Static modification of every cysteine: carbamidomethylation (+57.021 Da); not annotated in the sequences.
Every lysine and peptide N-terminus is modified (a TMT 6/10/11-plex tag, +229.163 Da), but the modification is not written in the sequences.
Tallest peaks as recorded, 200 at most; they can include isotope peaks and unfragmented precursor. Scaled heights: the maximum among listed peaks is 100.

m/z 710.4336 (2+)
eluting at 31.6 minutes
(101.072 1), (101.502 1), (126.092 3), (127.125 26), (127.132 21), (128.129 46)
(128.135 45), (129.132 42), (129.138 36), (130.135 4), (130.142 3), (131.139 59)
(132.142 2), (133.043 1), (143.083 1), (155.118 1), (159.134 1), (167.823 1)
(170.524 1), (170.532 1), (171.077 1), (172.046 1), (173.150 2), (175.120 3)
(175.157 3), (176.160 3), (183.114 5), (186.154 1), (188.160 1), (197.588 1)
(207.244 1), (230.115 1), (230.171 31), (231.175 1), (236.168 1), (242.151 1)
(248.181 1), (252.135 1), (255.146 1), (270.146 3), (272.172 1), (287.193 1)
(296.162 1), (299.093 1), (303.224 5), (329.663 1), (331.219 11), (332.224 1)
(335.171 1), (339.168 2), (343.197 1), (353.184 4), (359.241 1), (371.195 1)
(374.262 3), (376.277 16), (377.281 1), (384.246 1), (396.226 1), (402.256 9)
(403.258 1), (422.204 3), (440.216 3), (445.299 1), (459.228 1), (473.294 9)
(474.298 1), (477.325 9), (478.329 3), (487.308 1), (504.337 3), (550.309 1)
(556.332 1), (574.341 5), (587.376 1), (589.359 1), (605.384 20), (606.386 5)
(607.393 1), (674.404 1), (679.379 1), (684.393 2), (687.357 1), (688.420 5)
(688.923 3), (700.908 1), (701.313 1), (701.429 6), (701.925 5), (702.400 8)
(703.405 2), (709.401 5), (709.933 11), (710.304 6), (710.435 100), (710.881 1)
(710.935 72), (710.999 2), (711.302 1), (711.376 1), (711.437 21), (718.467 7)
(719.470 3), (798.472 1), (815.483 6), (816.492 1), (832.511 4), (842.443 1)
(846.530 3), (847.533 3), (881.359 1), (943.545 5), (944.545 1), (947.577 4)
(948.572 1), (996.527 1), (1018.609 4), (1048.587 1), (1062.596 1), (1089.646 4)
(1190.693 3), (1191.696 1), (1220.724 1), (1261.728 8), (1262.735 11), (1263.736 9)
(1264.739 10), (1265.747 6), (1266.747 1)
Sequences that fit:
* TAATQLQTK [0.99]
Modifications: only the fixed ones; Formula: C56[13C]8H112N14[15N]2O19; Calculated monoisotopic mass: 1418.8499 Da; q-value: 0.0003; Protein: Plectin (pleca, A0A669DQE3); Species: Oreochromis niloticus; Residues the ladder does not order: none
Peak labels:
376.277 → y(1)
477.325 → y(2)
605.384 → y(3)
718.467 → y(4)
846.530 → y(5)
947.577 → y(6)
1018.609 → y(7)
1089.646 → y(8)
331.219 → b(1)
402.256 → b(2)
473.294 → b(3)
574.341 → b(4)
702.400 → b(5)
815.483 → b(6)
943.545 → b(7)
587.376 → y(3)-H2O
384.246 → b(2)-H2O
556.332 → b(4)-H2O
684.393 → b(5)-H2O
303.224 → a(1)
374.262 → a(2)
445.299 → a(3)
674.404 → a(5)
701.429 → precursor-H2O++
710.435 → precursor++
143.083 → int AA
230.115 → int TQ
242.151 → int QL
343.197 → int TQL
101.072 → immonium Q
230.171 → tag ion
127.125 → reporter
127.132 → reporter
128.129 → reporter
128.135 → reporter
129.132 → reporter
129.138 → reporter
130.135 → reporter
130.142 → reporter
131.139 → reporter
132.142 → reporter isotope
231.175 → tag ion isotope
332.224 → b(1) isotope
377.281 → y(1) isotope
403.258 → b(2) isotope
474.298 → b(3) isotope
478.329 → y(2) isotope
606.386 → y(3) isotope
607.393 → y(3) 2nd isotope
701.925 → precursor-H2O++ isotope
703.405 → b(5) isotope
710.935 → precursor++ isotope
719.470 → y(4) isotope
816.492 → b(6) isotope
847.533 → y(5) isotope
944.545 → b(7) isotope
948.572 → y(6) isotope

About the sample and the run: The analysed material came from Oreochromis niloticus niloticus. The sample: fraction: 5. The peptides result from digestion with trypsin. Instrument and fragmentation method: Q Exactive, HCD.